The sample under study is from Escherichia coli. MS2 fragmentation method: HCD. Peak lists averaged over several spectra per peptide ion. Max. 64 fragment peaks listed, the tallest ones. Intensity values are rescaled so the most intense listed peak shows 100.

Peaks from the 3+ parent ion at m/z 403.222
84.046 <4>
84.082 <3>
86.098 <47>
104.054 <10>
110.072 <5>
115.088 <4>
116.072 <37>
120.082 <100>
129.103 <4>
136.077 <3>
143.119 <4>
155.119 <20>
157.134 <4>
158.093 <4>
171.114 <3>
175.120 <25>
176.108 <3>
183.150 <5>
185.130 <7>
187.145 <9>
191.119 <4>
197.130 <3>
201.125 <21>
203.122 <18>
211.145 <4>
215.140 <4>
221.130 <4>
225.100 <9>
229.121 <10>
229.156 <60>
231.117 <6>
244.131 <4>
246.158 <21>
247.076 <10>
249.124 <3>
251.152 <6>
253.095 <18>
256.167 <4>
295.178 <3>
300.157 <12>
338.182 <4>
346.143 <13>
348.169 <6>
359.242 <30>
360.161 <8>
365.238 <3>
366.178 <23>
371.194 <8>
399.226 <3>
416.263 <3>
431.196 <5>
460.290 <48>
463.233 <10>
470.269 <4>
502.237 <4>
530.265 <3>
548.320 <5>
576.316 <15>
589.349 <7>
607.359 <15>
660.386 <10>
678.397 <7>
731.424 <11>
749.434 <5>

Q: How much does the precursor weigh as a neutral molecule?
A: (m/z − 1.00728) × 3 = 1206.644 Da.

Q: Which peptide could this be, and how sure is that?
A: VMDLAAFTLAR
Confidence: high, 99%

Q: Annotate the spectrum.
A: 86.098 (L/I immonium) | 104.054 (M immonium) | 120.082 (F immonium) | 157.134 (LA-CO internal) | 158.093 (y1-NH3) | 175.120 (y1) | 185.130 (LA internal) | 187.145 (TL-CO internal) | 197.130 (TL-H2O internal) | 201.125 (DL-CO internal) | 203.122 (a2) | 215.140 (TL internal) | 221.130 (FT-CO internal) | 229.121 (DL internal) | 231.117 (b2) | 246.158 (y2) | 247.076 (MD internal) | 249.124 (FT internal) | 256.167 (LAA internal) | 295.178 (y5-H2O 2+) | 300.157 (DLA internal) | 346.143 (b3) | 359.242 (y3) | 360.161 (MDL internal) | 371.194 (DLAA internal) | 431.196 (MDLA internal) | 460.290 (y4) | 530.265 (b5) | 589.349 (y5-H2O) | 607.359 (y5) | 660.386 (y6-H2O) | 678.397 (y6) | 731.424 (y7-H2O) | 749.434 (y7)

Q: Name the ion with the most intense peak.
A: The ion observed at m/z 120.082 is F immonium. It represents the immonium ion of phenylalanine.

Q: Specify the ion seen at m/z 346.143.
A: Peak at m/z 346.143, assigned b3: the first 3 residues (VMD), charge 1+.

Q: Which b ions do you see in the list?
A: b2, b3 and b5.

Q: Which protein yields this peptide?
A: Uridylate kinase (pyrH, P0A7E9), residues 199 to 209.